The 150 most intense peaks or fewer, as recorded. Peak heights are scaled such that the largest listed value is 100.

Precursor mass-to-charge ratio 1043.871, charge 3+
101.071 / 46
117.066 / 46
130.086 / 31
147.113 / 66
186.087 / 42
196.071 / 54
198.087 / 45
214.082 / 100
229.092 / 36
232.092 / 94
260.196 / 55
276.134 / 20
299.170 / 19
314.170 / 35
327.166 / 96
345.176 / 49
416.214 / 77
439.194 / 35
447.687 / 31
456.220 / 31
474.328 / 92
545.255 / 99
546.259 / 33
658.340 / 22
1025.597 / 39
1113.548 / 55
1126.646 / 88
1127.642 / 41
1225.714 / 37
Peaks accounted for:
* 147.113 = y1 +K
* 260.196 = y2 +L
* 474.328 = y4 +TL
* 1025.597 = y8
* 1126.646 = y9 +T
* 1225.714 = y10 +V
* 232.092 = b2 +[Carbamidomethyl]-SS
* 345.176 = b3 +I
* 416.214 = b4 +A
* 545.255 = b5 +E
* 658.340 = b6 +L
* 1113.548 = b10
* 130.086 = y1-NH3
* 214.082 = b2-H2O
* 327.166 = b3-H2O
* 117.066 = a1
* 229.092 = internal NN
* 276.134 = internal FQ
* 314.170 = internal IAE
* 439.194 = internal FQY
* 456.220 = internal LNNN
* 101.071 = Imm-Q
* 546.259 = b5 iso1
* 1127.642 = y9 iso1
Peptide matches:
#1 [Carbamidomethyl]-SSIAELNNNIQSVSDTSSVTFQYLTLLK	40%
#2 another sequence or form	60%
Precursor neutral mass: 3128.591 Da

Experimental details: The analysed material came from Mus musculus. The study used heparin affinity proteomics to identify heparin-binding proteins in pancreas and plasma of normal mice and mice with caerulein-induced acute pancreatitis. This dataset covers the heparin-bound fraction of plasma from normal mice and mice with acute pancreatitis. Sample details: strain: CD1; material: plasma; extract: heparin-bound fraction; health: normal pancreas. Proteins were subjected to digestion with trypsin. MS used: Q Exactive.